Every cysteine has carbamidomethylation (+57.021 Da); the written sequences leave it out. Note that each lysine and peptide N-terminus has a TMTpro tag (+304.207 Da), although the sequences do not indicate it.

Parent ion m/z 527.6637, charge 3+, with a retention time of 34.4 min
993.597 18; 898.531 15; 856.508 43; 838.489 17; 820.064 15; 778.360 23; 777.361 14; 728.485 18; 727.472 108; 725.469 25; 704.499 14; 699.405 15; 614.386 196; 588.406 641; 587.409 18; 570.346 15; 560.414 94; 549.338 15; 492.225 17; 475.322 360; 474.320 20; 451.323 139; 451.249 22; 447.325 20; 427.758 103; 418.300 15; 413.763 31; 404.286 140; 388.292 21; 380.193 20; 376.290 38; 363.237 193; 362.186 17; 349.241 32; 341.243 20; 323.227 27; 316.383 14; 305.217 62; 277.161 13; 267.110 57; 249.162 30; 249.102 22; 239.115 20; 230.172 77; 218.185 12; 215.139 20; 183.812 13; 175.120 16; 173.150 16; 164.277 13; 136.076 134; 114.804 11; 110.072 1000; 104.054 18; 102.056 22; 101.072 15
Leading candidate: VALHELYK
How sure: almost certain
Mods: only the fixed ones
Monoisotopic mass: 1579.9583 Da
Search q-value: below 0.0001
Protein match: Plexin-B1 (Plxnb1, Q8CJH3)
Organism: Mus musculus
Neutral mass: 1579.969 Da
Marked peaks:
993.597 18 ?; 898.531 15 ?; 856.508 43 y4; 838.489 17 ?; 820.064 15 ?; 778.360 23 ?; 777.361 14 ?; 728.485 18 ?; 727.472 108 y3; 725.469 25 b4; 704.499 14 ?; 699.405 15 ?; 614.386 196 y2; 588.406 641 b3; 587.409 18 ?; 570.346 15 ?; 560.414 94 a3; 549.338 15 ?; 492.225 17 ?; 475.322 360 b2; 474.320 20 ?; 451.323 139 y1; 451.249 22 ?; 447.325 20 a2; 427.758 103 b5^2; 418.300 15 ?; 413.763 31 ?; 404.286 140 b1; 388.292 21 ?; 380.193 20 internal LHE; 376.290 38 a1; 363.237 193 b4^2; 362.186 17 internal LHE-18; 349.241 32 ?; 341.243 20 ?; 323.227 27 ?; 316.383 14 ?; 305.217 62 whole tag; 277.161 13 ?; 267.110 57 internal HE; 249.162 30 ?; 249.102 22 ?; 239.115 20 internal HE-28; 230.172 77 ?; 218.185 12 ?; 215.139 20 ?; 183.812 13 ?; 175.120 16 ?; 173.150 16 ?; 164.277 13 ?; 136.076 134 imm Y; 114.804 11 ?; 110.072 1000 imm H; 104.054 18 ?; 102.056 22 imm E; 101.072 15 ?

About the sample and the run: The sample is from Mus musculus. Conditions of this sample: material: medial prefrontal cortex. Proteins were digested with trypsin. Acquisition was done on Orbitrap Fusion Lumos.